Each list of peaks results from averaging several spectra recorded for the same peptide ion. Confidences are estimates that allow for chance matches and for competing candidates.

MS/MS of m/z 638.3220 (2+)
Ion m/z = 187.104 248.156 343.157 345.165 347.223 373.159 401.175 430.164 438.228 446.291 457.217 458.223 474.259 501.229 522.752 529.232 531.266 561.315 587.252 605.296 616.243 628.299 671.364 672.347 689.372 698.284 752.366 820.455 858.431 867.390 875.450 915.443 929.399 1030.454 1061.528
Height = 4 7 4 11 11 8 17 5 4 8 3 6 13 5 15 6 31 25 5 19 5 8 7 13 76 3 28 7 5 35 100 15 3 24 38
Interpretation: DVWWQDVVTK (prob. 0.99)
Chemical formula: C60H86N14O17
Fragment matches: 187.104 a2+; 248.156 y2+; 343.157 int(QDV); 345.165 int(WW-CO); 347.223 y3+; 373.159 int(WW); 401.175 b3+; 430.164 int(WQD); 438.228 y7++; 446.291 y4+; 522.752 y8-NH3++; 529.232 int(WQDV); 531.266 y8++; 561.315 y5+; 587.252 b4+; 616.243 int(WWQD); 671.364 y6-H2O+; 672.347 y6-NH3+; 689.372 y6+; 698.284 b5-NH3+; 875.450 y7+; 929.399 b7+; 1061.528 y8+

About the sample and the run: The material is from Zea mays. Fragmentation = CID.